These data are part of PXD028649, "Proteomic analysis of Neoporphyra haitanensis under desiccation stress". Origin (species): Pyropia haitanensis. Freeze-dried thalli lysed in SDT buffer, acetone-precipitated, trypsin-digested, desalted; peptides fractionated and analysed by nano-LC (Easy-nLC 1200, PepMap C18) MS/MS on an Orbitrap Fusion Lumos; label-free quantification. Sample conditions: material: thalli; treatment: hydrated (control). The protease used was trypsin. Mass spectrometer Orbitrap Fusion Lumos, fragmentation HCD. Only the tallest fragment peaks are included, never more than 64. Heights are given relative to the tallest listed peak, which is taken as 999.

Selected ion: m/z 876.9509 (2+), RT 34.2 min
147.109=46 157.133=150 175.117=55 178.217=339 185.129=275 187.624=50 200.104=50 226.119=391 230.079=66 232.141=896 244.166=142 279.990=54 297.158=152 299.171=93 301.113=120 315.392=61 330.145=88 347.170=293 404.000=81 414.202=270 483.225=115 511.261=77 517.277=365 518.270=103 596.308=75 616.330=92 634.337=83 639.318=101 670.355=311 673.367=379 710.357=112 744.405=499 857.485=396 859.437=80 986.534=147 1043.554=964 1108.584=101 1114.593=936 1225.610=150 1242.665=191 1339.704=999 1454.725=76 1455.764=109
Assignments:
mz,ion
157.133,a2+
175.117,y1+
185.129,b2+
200.104,internal-QA
226.119,internal-PQ
230.079,internal-ND
232.141,y2+
297.158,internal-PQA
299.171,b3+
330.145,y3-NH3+
347.170,y3+
414.202,b4+
483.225,internal-PQAGE
511.261,b5+
517.277,y5+
596.308,internal-PQAGEL
616.330,y6+
639.318,b6+
670.355,y14++
673.367,y7+
710.357,b7+
744.405,y8+
857.485,y9+
986.534,y10+
1043.554,y11+
1114.593,y12+
1225.610,y13-NH3+
1242.665,y13+
1339.704,y14+
1454.725,y15+
Peptide candidates:
- LANDPQAGELAGVGLN(+0.98)GR (prob. 0.99)
Modifications: deamidation on N16; Precursor error: +4.0 ppm; Share of listed intensity explained: 86%; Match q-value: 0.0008; Measured neutral mass: 1751.887 Da; Residues whose order the peaks leave open: L1-A2, G14-L15